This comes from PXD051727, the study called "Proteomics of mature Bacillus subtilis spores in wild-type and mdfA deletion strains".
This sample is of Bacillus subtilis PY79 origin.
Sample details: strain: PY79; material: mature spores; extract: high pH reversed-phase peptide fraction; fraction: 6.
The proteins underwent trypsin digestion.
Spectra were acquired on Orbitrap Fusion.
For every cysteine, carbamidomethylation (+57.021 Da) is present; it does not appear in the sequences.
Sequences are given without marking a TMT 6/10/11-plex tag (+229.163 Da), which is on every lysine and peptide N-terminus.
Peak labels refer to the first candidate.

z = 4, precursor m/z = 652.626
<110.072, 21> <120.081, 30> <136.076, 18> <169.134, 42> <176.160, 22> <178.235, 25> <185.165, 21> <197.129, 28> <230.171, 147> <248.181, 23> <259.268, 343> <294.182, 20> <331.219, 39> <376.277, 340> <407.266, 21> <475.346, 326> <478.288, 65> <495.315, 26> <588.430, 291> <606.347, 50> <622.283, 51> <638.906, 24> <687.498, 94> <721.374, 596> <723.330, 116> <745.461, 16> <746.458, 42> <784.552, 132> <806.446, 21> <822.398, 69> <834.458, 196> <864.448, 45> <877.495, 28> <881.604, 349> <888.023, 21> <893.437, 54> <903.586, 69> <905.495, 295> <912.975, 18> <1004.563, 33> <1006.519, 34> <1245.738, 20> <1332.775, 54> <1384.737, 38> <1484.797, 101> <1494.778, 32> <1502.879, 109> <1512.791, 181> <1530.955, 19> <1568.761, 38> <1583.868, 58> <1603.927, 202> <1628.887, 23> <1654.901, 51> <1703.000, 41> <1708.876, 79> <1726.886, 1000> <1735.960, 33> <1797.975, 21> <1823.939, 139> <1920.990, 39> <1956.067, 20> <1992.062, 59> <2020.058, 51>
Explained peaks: [(376.277, "y1"), (475.346, "y2"), (588.430, "y3"), (687.498, "y4"), (784.552, "y5"), (881.604, "y6"), (1245.738, "y9"), (1332.775, "y10"), (1502.879, "y12"), (1603.927, "y13"), (1703.000, "y14"), (331.219, "b1"), (478.288, "b2"), (606.347, "b3"), (721.374, "b4"), (834.458, "b5"), (905.495, "b6"), (1004.563, "b7"), (1726.886, "b14"), (1823.939, "b15"), (1920.990, "b16"), (2020.058, "b17"), (1708.876, "b14-H2O"), (877.495, "a6"), (1992.062, "a17"), (169.134, "internal-PV-CO"), (197.129, "internal-PV"), (294.182, "internal-PPV"), (407.266, "internal-PPVL"), (120.081, "Imm-F"), (230.171, "tag ion")]
Sequence: TFQDLAVTGLSQVDPPVLVK plus a sodium ion in place of a proton (+21.982 Da), site not determined
P(correct): 90%
Also possible: n/a
Protein: Uncharacterized metalloprotease YhfN (yhfN, P40769) | Organism: Bacillus subtilis | Observed mass: 2606.475 Da